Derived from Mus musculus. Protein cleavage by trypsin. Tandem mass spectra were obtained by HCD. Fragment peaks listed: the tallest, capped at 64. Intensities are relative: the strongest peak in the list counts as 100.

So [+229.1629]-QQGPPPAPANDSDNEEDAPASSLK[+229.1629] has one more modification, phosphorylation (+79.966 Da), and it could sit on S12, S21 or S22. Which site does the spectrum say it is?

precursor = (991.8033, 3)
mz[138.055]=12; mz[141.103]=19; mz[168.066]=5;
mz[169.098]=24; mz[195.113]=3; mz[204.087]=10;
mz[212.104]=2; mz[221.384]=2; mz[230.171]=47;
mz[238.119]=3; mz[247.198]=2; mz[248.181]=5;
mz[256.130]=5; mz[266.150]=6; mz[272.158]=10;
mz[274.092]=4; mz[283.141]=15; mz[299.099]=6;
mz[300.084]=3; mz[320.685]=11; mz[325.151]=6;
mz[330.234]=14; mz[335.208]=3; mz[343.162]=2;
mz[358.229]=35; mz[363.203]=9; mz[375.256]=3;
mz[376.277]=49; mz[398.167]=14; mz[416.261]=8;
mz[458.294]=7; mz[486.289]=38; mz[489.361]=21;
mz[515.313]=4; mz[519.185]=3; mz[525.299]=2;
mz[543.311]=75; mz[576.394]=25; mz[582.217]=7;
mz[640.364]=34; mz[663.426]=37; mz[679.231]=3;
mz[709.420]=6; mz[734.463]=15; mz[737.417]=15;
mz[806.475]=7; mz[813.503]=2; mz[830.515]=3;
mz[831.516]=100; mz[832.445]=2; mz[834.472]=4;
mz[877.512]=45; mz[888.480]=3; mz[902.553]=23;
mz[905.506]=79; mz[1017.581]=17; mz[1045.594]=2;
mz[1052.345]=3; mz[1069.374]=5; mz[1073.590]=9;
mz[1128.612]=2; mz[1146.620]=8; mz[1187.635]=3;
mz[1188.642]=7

The answer is S12, corresponding to [+229.1629]-QQGPPPAPANDS[+79.9663]DNEEDAPASSLK[+229.1629]. The observation of y4 at 663.426, y6 at 831.516 and y7 at 902.553 is consistent with S12 and inconsistent with S21. Localization to S12 is in line with y3 at 576.394, y4 at 663.426 and y6 at 831.516; localization to S22 is not.

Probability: 0.99
Ions assigned: 376.277 = y1 +K[+229.1629], 489.361 = y2 +L, 576.394 = y3 +S, 663.426 = y4 +S, 734.463 = y5 +A, 831.516 = y6 +P, 416.261 = y6^2, 902.553 = y7 +A, 1017.581 = y8 +D, 1146.620 = y9 +E, 358.229 = b1 +[+229.1629]-Q, 486.289 = b2 +Q, 543.311 = b3 +G, 640.364 = b4 +P, 737.417 = b5 +P, 834.472 = b6 +P, 905.506 = b7 +A, 1073.590 = b9 +PA, 1187.635 = b10 +N, 813.503 = y6-H2O, 1128.612 = y9-H2O, 525.299 = b3-H2O, 888.480 = b7-NH3, 330.234 = a1, 458.294 = a2, 515.313 = a3, 709.420 = a5, 806.475 = a6, 877.512 = a7, 141.103 = internal-PA-CO, 169.098 = internal-PA, 195.113 = internal-PP, 238.119 = internal-PAS-H2O, 256.130 = internal-PAS, 266.150 = internal-PPA, 283.141 = internal-QGP, 343.162 = internal-PASS, 363.203 = internal-PPPA, 398.167 = internal-PAND, 230.171 = tag ion